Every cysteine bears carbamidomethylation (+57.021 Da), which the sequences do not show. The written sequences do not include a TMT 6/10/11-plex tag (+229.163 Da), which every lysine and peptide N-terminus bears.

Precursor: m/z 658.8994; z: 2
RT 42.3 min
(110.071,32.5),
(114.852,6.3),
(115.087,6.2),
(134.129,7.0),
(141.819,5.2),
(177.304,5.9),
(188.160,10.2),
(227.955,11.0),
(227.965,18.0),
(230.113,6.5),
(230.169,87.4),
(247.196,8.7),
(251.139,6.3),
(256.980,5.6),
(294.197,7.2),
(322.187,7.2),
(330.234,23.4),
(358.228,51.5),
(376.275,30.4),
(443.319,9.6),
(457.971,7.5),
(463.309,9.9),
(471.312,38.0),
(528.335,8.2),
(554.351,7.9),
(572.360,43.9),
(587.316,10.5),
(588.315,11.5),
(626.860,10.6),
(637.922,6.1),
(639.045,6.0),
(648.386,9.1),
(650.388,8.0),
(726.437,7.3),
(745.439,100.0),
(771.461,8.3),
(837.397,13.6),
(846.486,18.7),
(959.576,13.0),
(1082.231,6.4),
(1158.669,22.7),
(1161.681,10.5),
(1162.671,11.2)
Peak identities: 745.439 (y5); 230.169 (intact tag); 358.228 (b1); 572.360 (b3); 471.312 (b2); 376.275 (y1); 330.234 (a1); 846.486 (y6); 959.576 (y7); 463.309 (y2); 443.319 (a2); 648.386 (y4); 650.388 (parent-NH3^2+); 554.351 (b3-H2O); 726.437 (b5)
Candidate peptides:
- QLTPGQSK: high, 99%
PTMs: only the fixed ones
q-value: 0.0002
Neutral mass: 1315.784 Da
Residues whose order the peaks leave open: none

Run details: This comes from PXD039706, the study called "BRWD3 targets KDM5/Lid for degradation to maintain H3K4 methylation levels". Sample from Drosophila melanogaster. Sample details: material: embryos; time: 18-24 h after egg laying; extract: anti-HA immunoprecipitation; mixed conditions: BRWD3-HA IP and Oregon-R control IP, 3 replicates each. The sample was digested using trypsin. The peptide ions were fragmented by HCD; the mass spectrometer was Orbitrap Fusion.